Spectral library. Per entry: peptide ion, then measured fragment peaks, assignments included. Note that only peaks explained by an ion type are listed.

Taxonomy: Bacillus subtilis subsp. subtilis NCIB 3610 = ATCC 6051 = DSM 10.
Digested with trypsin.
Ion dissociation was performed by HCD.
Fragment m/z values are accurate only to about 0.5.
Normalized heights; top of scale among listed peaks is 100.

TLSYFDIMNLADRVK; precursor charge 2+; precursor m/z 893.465
mz=215.18 | rel_int=31 | ann=b2
mz=284.15 | rel_int=6 | ann=b3-H2O
mz=302.16 | rel_int=7 | ann=b3
mz=402.21 | rel_int=8 | ann=y3
mz=408.19 | rel_int=32 | ann=y7²⁺
mz=517.21 | rel_int=16 | ann=y4
mz=518.23 | rel_int=7 | ann=y4 isotope
mz=571.19 | rel_int=9 | ann=y5-NH3
mz=946.40 | rel_int=6 | ann=y8
mz=1180.53 | rel_int=100 | ann=b10-H2O
mz=1181.70 | rel_int=29 | ann=b10-H2O isotope
Confidence: 0.95

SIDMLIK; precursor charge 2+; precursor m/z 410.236
mz=201.11 | rel_int=9 | ann=b2
mz=260.17 | rel_int=25 | ann=y2
mz=316.19 | rel_int=6 | ann=b3
mz=373.23 | rel_int=10 | ann=y3
mz=447.08 | rel_int=3 | ann=b4
mz=448.21 | rel_int=1 | ann=b4 isotope
mz=504.28 | rel_int=12 | ann=y4
mz=505.25 | rel_int=2 | ann=y4 isotope
mz=619.32 | rel_int=100 | ann=y5
mz=620.34 | rel_int=12 | ann=y5 isotope
Confidence: 0.99

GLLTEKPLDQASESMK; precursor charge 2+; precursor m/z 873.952
mz=278.13 | rel_int=25 | ann=y2
mz=284.20 | rel_int=48 | ann=b3
mz=357.23 | rel_int=13 | ann=a4
mz=365.13 | rel_int=40 | ann=y3
mz=367.20 | rel_int=38 | ann=b4-H2O
mz=385.18 | rel_int=41 | ann=b4
mz=386.32 | rel_int=15 | ann=b4 isotope
mz=486.20 | rel_int=14 | ann=a5
mz=494.14 | rel_int=15 | ann=y4
mz=496.18 | rel_int=32 | ann=b5-H2O
mz=514.23 | rel_int=16 | ann=b5
mz=581.20 | rel_int=34 | ann=y5
mz=582.15 | rel_int=17 | ann=y5 isotope
mz=652.23 | rel_int=19 | ann=y6
mz=780.32 | rel_int=38 | ann=y7
mz=781.25 | rel_int=17 | ann=y7 isotope
mz=895.31 | rel_int=12 | ann=y8
mz=1008.45 | rel_int=12 | ann=y9
mz=1105.37 | rel_int=100 | ann=y10
Confidence: 0.99